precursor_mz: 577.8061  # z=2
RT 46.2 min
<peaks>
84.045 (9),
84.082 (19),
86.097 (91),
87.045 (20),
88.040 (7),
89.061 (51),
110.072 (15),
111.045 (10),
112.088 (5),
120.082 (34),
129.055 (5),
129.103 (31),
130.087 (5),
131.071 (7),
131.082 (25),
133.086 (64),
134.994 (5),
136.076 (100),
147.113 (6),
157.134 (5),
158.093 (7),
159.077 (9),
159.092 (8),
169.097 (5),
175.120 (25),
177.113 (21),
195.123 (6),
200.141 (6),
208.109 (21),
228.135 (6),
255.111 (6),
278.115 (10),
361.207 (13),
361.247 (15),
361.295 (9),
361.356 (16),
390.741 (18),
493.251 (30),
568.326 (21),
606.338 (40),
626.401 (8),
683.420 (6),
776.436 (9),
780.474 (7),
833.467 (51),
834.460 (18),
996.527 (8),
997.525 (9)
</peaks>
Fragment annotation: 175.120 y1; 493.251 y4; 606.338 y5; 776.436 y7; 833.467 y8; 996.527 y9; 159.077 b2; 158.093 y1-NH3; 131.082 a2; 228.135 GGI internal; 278.115 YGG internal; 86.097 imm(L/I); 112.088 imm(R-NH3); 120.082 imm(F); 136.076 imm(Y); 997.525 y9 isotope
Proposed peptides:
  SAYGGILGFNR | 99%
Elemental formula: C52H79N15O15; Theoretical neutral mass: 1153.5880 Da; Mass error: +8.3 ppm; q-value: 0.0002; Protein match: Bifunctional purine biosynthesis protein purH (purH, Q86L14); Position in protein: 324-334; Measured neutral mass: 1153.598 Da; Order not shown by the fragments: S1-A2, G5-I6, G8-N10

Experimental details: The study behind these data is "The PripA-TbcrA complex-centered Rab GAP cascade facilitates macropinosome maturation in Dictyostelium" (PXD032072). The sample was prepared from Dictyostelium discoideum. The study identifies the PripA-TbcrA complex acting as a Rab GAP cascade during macropinosome maturation in Dictyostelium. Proteins bound to PripA-GFP were pulled down with anti-GFP beads, separated by SDS-PAGE, and each lane was cut into three slices for LC-MS/MS. The protease used was trypsin. Acquisition: HCD on Q Exactive.